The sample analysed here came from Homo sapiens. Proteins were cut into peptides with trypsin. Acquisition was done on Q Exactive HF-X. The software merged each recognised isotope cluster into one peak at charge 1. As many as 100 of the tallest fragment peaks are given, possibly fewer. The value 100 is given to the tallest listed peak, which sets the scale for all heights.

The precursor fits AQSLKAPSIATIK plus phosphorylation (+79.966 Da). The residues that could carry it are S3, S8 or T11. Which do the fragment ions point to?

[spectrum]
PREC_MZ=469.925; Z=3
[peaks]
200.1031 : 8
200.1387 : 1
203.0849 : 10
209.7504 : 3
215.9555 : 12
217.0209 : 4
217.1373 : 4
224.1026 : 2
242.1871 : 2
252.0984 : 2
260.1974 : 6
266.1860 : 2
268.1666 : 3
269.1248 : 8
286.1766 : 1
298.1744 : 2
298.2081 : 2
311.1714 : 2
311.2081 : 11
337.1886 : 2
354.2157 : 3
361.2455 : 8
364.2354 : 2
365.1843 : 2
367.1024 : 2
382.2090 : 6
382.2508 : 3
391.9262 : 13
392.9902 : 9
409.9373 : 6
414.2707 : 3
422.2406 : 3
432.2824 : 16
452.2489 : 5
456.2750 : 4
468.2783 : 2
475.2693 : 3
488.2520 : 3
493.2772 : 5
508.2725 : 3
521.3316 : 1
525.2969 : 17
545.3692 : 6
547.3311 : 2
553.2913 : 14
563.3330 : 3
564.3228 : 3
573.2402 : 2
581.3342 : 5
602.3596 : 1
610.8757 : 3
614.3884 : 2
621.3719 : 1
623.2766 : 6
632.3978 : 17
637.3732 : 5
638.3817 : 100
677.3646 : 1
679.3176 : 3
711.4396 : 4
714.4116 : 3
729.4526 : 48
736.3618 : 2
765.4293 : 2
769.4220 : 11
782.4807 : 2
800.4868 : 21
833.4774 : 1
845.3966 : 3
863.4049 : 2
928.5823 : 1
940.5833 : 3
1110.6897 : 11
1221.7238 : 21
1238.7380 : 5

The site turns out to be S3: AQS[Phospho]LKAPSIATIK. Ion evidence (y6 at 632.3978, y7 at 729.4526 and y8 at 800.4868) fits S3, not S8. Evidence: y6 at 632.3978, y7 at 729.4526 and y8 at 800.4868. Fits S3. Does not fit T11.

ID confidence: high, 99%
Fragment ions: 260.1974 -> y2, 361.2455 -> y3, 432.2824 -> y4, 545.3692 -> y5, 632.3978 -> y6, 729.4526 -> y7, 800.4868 -> y8, 928.5823 -> y9, 200.1031 -> b2, 367.1024 -> b3, 679.3176 -> b6, 863.4049 -> b8, 242.1871 -> y2-H2O, 414.2707 -> y4-H2O, 614.3884 -> y6-H2O, 711.4396 -> y7-H2O, 782.4807 -> y8-H2O, 1110.6897 -> y11-H3PO4, 1238.7380 -> y12-H3PO4, 269.1248 -> b3-H3PO4, 382.2090 -> b4-H3PO4, 765.4293 -> b8-H3PO4, 845.3966 -> b8-H2O, 268.1666 -> int IAT-H2O, 286.1766 -> int IAT, 298.1744 -> int PSI